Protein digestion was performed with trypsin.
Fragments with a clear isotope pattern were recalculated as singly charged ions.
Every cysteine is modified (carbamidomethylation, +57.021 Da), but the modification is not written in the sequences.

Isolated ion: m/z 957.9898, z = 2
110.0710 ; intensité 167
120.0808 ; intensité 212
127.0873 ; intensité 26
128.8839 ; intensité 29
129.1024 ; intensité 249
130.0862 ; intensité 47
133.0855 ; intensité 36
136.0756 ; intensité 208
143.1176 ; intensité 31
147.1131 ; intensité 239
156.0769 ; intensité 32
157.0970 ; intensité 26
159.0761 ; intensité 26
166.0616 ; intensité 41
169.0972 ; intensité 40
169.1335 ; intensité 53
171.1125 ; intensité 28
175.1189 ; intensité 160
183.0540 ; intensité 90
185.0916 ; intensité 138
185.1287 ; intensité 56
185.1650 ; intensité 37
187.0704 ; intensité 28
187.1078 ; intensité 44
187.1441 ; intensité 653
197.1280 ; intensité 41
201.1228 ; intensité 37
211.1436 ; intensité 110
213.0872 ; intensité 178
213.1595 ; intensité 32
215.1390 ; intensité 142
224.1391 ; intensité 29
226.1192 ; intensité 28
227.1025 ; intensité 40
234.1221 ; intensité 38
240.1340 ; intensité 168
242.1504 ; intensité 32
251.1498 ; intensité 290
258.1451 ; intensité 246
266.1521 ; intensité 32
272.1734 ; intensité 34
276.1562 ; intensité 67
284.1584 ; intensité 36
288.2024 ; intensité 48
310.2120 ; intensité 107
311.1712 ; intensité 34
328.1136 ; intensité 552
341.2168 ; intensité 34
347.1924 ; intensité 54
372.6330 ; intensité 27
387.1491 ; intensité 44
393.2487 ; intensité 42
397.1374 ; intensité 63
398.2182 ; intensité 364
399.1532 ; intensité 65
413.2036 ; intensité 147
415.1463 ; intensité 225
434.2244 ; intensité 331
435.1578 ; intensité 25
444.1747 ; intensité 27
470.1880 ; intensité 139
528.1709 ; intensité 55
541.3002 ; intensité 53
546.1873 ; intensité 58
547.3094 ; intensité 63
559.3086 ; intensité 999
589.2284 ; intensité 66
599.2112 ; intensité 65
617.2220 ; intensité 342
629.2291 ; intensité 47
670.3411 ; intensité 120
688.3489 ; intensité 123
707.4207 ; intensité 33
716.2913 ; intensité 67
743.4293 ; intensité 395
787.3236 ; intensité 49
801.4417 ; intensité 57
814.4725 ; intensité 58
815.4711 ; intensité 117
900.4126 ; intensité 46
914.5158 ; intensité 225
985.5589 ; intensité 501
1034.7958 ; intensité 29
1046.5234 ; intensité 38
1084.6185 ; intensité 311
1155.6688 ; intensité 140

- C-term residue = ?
  K = lysine.

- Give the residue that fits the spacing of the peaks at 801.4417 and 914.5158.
  It works out to 113.0741, which fits leucine or isoleucine (L/I) (residue mass 113.0841).

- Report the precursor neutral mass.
  Mass (neutral) 1913.965 Da, computed as (m/z − 1.00728) × 2.

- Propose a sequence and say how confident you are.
  TIPDDSMAVALLEPSVEK (firm)

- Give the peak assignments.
  129.10 [y1-H2O], 130.09 [y1-NH3], 147.11 [y1], 187.14 [a2], 197.13 [b2-H2O], 215.14 [b2], 242.15 [int. AVA], 258.15 [y2-H2O], 266.15 [int. PSV-H2O], 276.16 [y2], 284.16 [int. PSV], 328.11 [int. PDD], 413.20 [int. EPSV], 415.15 [int. PDDS], 541.30 [y5-H2O], 546.19 [int. PDDSM], 559.31 [y5], 617.22 [int. PDDSMA], 670.34 [y6-H2O], 688.35 [y6], 801.44 [y7], 914.52 [y8], 985.56 [y9], 1084.62 [y10], 1155.67 [y11]

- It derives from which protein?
  Muscle-specific protein 300 kDa isoform X1 (LOC118265080, A0A9R0F4L3, Spodoptera frugiperda), residues 14704 to 14721.

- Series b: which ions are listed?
  b2.

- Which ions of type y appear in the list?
  y1, y2, y5, y6, y7, y8, y9, y10 and y11.

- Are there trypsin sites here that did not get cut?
  There are none.